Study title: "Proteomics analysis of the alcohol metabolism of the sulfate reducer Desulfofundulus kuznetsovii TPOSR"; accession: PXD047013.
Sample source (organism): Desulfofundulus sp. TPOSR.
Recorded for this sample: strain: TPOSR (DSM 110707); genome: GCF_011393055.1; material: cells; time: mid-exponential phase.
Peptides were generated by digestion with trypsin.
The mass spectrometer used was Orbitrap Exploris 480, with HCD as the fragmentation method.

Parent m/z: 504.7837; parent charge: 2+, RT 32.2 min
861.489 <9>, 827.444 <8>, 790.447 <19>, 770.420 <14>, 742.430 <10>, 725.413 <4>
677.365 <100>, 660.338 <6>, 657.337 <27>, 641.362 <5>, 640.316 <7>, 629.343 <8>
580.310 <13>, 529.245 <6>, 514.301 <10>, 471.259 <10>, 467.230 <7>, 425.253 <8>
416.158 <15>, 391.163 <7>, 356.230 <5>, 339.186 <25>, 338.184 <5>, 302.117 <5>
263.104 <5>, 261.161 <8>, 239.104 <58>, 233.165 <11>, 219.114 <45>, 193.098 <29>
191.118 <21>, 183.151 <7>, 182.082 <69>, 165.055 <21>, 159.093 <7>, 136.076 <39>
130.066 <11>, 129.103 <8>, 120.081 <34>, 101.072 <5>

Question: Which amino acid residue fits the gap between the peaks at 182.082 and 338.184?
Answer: The observed gap, 156.102, agrees with the residue mass of arginine (R), 156.101.

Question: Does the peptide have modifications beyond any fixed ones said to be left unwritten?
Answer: No modifications to list.

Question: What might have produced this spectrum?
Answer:
* FALPIERY - 99%

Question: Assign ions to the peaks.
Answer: 120.08 imm F, 136.08 imm Y, 182.08 y1, 191.12 a2, 219.11 b2, 338.18 y2, 339.19 y5^2, 467.23 y3, 580.31 y4, 660.34 y5-NH3, 677.37 y5, 790.45 y6, 861.49 y7

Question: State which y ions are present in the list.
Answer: y1, y2, y3, y4, y5, y6 and y7.

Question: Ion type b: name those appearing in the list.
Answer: b2.

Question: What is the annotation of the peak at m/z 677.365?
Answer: The peak at m/z 677.365 belongs to y5, i.e. the last 5 residues (PIERY), charge 1+.